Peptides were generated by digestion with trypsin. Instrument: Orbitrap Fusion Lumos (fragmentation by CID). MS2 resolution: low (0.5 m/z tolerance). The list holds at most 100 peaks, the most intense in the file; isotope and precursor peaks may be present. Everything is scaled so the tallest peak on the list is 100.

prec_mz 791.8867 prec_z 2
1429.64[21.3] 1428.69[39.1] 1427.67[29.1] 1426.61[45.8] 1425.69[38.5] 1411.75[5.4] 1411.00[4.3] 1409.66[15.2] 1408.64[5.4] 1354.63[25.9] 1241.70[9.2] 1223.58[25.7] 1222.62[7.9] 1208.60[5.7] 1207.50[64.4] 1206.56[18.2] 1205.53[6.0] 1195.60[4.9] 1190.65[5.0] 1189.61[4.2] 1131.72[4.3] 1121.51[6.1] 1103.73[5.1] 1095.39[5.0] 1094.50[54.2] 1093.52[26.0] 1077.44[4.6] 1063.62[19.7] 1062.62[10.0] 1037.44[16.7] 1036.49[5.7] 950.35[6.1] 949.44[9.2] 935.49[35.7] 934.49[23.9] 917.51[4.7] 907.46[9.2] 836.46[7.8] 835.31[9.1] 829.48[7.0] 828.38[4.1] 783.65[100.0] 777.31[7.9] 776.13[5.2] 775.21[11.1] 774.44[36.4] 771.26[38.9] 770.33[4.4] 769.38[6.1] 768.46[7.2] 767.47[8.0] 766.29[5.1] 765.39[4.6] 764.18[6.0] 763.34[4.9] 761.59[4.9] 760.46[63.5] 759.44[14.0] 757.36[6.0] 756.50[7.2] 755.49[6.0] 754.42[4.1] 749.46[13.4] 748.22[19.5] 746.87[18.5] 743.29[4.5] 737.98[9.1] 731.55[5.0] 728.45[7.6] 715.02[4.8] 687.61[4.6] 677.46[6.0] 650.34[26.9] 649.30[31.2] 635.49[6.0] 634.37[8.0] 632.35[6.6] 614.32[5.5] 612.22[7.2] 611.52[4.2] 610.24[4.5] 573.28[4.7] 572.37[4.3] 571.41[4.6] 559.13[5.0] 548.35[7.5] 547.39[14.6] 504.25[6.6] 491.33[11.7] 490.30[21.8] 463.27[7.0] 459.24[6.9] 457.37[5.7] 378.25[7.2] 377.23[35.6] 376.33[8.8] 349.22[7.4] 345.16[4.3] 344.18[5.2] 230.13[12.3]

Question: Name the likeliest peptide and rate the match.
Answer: [TMT6plex]-FLGSNGEQC[Carbamidomethyl]WR (confidence 99%)

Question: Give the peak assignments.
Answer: y2-NH3 at 344.18; a1 at 349.22; b1 at 377.23; b1 M+1 at 378.25; b2 at 490.30; y3-NH3 at 504.25; b3 at 547.39; y4-NH3 at 632.35; b4 at 634.37; y4 at 649.30; y6 at 835.31; b7-NH3 at 917.51; b7 at 934.49; y7 at 949.44; y7 M+1 at 950.35; y8 at 1036.49; b8 at 1062.62; y9 at 1093.52; y10-NH3 at 1189.61; b9-NH3 at 1205.53; y10 at 1206.56; b9 at 1222.62; b10 at 1408.64

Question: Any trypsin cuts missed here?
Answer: The peptide contains none.

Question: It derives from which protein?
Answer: Centrosomal protein of 120 kDa (CEP120, Q8N960), residues 564 to 574.